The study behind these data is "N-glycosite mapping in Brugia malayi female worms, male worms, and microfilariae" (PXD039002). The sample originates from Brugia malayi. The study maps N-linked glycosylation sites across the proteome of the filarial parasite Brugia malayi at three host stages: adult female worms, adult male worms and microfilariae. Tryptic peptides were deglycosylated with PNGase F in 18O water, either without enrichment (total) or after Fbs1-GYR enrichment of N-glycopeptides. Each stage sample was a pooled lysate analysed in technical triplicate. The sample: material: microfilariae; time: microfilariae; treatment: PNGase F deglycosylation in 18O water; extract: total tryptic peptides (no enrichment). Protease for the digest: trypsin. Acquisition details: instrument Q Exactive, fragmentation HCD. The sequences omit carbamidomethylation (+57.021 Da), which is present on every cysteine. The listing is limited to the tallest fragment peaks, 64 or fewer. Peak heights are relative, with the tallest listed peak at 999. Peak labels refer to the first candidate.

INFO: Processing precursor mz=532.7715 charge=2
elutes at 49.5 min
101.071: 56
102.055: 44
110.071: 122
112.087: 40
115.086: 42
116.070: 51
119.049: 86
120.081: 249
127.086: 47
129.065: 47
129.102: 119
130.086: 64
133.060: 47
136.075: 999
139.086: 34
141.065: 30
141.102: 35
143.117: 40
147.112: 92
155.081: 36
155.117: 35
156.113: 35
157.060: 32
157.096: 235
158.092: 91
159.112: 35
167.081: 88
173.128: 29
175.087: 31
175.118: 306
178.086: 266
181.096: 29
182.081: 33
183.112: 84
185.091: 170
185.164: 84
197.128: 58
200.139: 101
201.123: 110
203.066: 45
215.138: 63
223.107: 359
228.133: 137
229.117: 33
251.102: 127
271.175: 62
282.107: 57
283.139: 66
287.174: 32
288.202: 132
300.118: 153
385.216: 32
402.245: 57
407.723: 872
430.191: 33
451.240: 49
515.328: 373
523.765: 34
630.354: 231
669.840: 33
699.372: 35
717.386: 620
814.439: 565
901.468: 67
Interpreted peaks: 112.087 [imm. R-NH3] | 136.075 [imm. Y] | 157.096 [internal SP-CO] | 158.092 [y1-NH3+] | 167.081 [internal SP-H2O] | 175.118 [y1+] | 185.091 [internal SP] | 200.139 [internal LN-CO] | 201.123 [internal DL-CO] | 203.066 [internal SD] | 223.107 [a2+] | 228.133 [internal LN] | 229.117 [internal DL] | 251.102 [b2+] | 271.175 [y2-NH3+] | 282.107 [internal PSD-H2O] | 288.202 [y2+] | 300.118 [internal PSD] | 385.216 [y3-NH3+] | 402.245 [y3+] | 407.723 [y7++] | 430.191 [internal SDLN] | 451.240 [y8++] | 515.328 [y4+] | 523.765 [precursor-H2O++] | 630.354 [y5+] | 699.372 [y6-H2O+] | 717.386 [y6+] | 814.439 [y7+] | 901.468 [y8+]
Leading candidate: YSPSDLNIR
Assignment confidence: very high, 99%
Other contenders: none
Calculated monoisotopic mass: 1063.5298 Da | Mass error: -1.3 ppm | Source protein: BMA-PAT-4 (bma-pat-4, A0A0H5S8R0) | Location: 378-386 | Species: Brugia malayi | Observed mass: 1063.528 Da